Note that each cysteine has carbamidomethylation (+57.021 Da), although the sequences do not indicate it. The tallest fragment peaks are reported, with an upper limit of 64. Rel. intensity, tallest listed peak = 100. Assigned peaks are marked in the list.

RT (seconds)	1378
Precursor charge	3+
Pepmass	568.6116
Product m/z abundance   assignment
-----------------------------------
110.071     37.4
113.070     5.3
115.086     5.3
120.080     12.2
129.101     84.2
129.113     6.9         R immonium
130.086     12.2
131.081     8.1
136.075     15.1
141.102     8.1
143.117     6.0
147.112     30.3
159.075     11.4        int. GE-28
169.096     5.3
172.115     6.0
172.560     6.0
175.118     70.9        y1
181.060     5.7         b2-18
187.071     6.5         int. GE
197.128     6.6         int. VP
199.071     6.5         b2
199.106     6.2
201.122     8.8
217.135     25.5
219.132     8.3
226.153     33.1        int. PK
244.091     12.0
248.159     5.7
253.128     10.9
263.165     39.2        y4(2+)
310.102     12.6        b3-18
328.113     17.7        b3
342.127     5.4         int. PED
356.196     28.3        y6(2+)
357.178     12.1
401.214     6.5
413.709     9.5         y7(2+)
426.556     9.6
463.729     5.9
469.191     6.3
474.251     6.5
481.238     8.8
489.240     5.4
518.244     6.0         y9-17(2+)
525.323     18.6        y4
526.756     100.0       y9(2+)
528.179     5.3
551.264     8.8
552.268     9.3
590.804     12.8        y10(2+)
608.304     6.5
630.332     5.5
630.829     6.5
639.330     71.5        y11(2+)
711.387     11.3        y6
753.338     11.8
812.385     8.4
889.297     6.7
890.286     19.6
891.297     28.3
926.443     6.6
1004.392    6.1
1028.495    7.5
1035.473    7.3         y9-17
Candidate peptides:
1. (pyro)-QSEVPKPEDGEPPRR 99%
Molecular formula: C72H114N22O26 | Monoisotopic mass: 1702.8275 Da | Error: -8.5 ppm | Intensity explained: 49% | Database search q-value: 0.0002 | Organism: Homo sapiens | Observed mass: 1702.813 Da | Residues the ladder does not order: Q1-S2, P7-E8, G10-E11, P12-R14

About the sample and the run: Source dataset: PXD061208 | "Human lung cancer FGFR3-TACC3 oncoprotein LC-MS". The sample analysed here came from Homo sapiens. Experimental condition: strain: A549; material: cell lysate immunoprecipitate; extract: anti-FLAG immunoprecipitation. The protease here was trypsin. Instrument = Orbitrap Exploris 480; fragmentation = HCD.